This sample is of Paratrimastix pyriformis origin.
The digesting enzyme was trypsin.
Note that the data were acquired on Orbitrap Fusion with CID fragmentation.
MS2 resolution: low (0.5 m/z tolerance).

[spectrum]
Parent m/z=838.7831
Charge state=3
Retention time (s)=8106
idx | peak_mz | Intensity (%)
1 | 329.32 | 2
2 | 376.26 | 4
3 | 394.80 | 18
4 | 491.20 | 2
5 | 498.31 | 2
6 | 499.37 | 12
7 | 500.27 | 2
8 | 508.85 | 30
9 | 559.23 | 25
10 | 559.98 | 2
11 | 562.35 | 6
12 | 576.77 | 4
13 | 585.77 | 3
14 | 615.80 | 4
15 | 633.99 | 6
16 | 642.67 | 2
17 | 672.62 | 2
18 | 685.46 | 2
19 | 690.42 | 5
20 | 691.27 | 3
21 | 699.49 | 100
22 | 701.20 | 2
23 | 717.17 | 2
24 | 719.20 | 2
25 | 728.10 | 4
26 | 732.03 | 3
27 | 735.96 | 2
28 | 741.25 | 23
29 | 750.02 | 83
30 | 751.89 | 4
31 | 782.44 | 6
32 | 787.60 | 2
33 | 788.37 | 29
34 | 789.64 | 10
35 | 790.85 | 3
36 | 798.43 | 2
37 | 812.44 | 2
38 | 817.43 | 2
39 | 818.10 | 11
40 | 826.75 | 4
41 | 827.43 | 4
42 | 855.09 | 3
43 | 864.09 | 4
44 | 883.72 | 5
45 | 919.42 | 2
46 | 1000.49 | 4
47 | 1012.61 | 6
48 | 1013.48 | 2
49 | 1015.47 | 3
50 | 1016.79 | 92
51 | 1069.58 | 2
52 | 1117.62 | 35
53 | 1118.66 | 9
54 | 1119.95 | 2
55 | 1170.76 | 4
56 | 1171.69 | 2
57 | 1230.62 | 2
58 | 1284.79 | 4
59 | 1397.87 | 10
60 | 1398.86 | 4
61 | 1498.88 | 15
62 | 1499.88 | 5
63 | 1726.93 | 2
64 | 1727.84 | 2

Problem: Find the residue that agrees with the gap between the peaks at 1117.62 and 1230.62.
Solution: The spacing comes out at 113.00. That corresponds to leucine or isoleucine (L/I), residue mass 113.08.

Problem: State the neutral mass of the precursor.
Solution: By the relation M = (m/z − 1.00728) × 3, M is 2513.327 Da.

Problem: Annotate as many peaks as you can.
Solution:
y1+ 376.26
y2+ 491.20
y3+ 562.35
y5+ 788.37
y5++ 394.80
y7+ 1016.79
y7++ 508.85
y8+ 1117.62
y8++ 559.23
y9+ 1230.62
y9++ 615.80
y12++ 751.89
b1+ 329.32
b3+ 499.37
b5+ 782.44
b6+ 883.72
b9+ 1170.76
b9++ 585.77
b10+ 1284.79
b11+ 1397.87
b11++ 699.49
b12+ 1498.88
b12++ 750.02
b14+ 1726.93
b14++ 864.09
b9-H2O++ 576.77
b10-H2O++ 633.99
b11-H2O++ 690.42
b12-H2O++ 741.25
b13-H2O++ 789.64
b14-H2O++ 855.09
b3+ isotope 500.27
y8+ isotope 1118.66
b9+ isotope 1171.69
b11+ isotope 1398.86
b12+ isotope 1499.88
b14+ isotope 1727.84

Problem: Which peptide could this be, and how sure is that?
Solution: [TMT6plex]-VGLPWTEGTNITPMPEADK[TMT6plex] - 0.99

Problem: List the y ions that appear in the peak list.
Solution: y1, y2, y3, y5, y7, y8, y9 and y12.

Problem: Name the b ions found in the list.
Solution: b1, b3, b5, b6, b9, b10, b11, b12 and b14.

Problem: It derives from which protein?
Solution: Succinate-semialdehyde dehydrogenase, mitochondrial (PAPYR_4398, A0ABQ8UMG2), residues 365 to 383.

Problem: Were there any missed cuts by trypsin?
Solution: Missed sites: 0.